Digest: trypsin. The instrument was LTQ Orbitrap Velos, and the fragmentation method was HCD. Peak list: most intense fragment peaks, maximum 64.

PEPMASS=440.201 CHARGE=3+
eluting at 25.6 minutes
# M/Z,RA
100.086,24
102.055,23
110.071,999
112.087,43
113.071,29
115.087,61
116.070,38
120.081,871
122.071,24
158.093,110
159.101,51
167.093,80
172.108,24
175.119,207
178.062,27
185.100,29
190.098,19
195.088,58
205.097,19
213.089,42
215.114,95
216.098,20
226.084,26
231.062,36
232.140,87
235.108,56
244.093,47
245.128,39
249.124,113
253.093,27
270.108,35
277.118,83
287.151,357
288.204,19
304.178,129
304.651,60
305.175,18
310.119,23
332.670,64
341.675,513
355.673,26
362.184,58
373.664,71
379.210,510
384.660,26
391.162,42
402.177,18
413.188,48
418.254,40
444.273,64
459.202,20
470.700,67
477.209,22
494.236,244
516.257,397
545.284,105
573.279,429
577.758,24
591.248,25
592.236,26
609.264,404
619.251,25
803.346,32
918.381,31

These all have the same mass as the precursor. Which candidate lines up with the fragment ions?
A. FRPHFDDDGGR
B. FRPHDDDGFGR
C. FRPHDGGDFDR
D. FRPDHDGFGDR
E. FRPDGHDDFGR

Answer: E, FRPDGHDDFGR. Looking at matched b and y ions, we get 5 for A, 7 for B, 6 for C, 8 for D and 15 for E.

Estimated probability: 0.99
Fragment annotation: 175.12 -> y1; 232.14 -> y2; 379.21 -> y3; 494.24 -> y4; 609.26 -> y5; 373.66 -> y6++; 803.35 -> y7; 402.18 -> y7++; 918.38 -> y8; 304.18 -> b2; 516.26 -> b4; 573.28 -> b5; 355.67 -> b6++; 413.19 -> b7++; 470.70 -> b8++; 158.09 -> y1-NH3; 215.11 -> y2-NH3; 362.18 -> y3-NH3; 477.21 -> y4-NH3; 591.25 -> y5-H2O; 592.24 -> y5-NH3; 577.76 -> y10-NH3++; 287.15 -> b2-NH3; 545.28 -> a5; 167.09 -> int(GH-CO); 195.09 -> int(GH); 205.10 -> int(FG); 213.09 -> int(PD); 231.06 -> int(DD); 253.09 -> int(HD); 270.11 -> int(PDG); 110.07 -> imm. H; 112.09 -> imm. R-NH3; 120.08 -> imm. F